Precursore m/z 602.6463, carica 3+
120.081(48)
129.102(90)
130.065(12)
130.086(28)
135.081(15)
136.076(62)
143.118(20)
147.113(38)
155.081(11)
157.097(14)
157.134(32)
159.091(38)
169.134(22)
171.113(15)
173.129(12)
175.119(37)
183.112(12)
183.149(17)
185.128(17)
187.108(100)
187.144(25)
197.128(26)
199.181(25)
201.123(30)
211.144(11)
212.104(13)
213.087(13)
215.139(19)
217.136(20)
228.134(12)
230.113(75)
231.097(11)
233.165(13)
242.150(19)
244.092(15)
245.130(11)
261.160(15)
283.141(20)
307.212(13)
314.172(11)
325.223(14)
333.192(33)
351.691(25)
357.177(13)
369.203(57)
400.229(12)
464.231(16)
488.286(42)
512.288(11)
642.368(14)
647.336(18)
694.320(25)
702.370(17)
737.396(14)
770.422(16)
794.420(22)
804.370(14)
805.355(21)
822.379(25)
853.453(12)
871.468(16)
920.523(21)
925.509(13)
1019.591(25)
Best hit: KPVYPGQTLQTEMWK, 99%
Modifications: none | Calculated mass: 1804.9182 Da | Precursor error: -0.6 ppm | Explained intensity: 35% | Bond coverage: 10 of 14 | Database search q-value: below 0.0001 | Source protein: Peroxisomal multifunctional enzyme type 2 (Hsd17b4, P51660) | Residues the ladder does not order: K1-V3, P5-G6, T11-E12
Assigned peaks:
* 129.102 = y1-18
* 130.086 = y1-17
* 136.076 = immonium Y
* 147.113 = y1
* 159.091 = immonium W
* 283.141 = internal PGQ
* 307.212 = b3-18
* 325.223 = b3
* 333.192 = y2
* 464.231 = y3
* 488.286 = b4
* 642.368 = b6
* 694.320 = y5
* 770.422 = b7
* 804.370 = y6-18
* 805.355 = y6-17
* 822.379 = y6
* 853.453 = b8-18
* 871.468 = b8

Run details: The sample derives from Mus musculus. Recorded for this sample: material: kidney mitochondrial membranes; genotype: wild type; health: healthy; time: age 4-5 weeks. Enzymatic digestion was performed using trypsin. Spectra were recorded on Q Exactive HF using HCD fragmentation.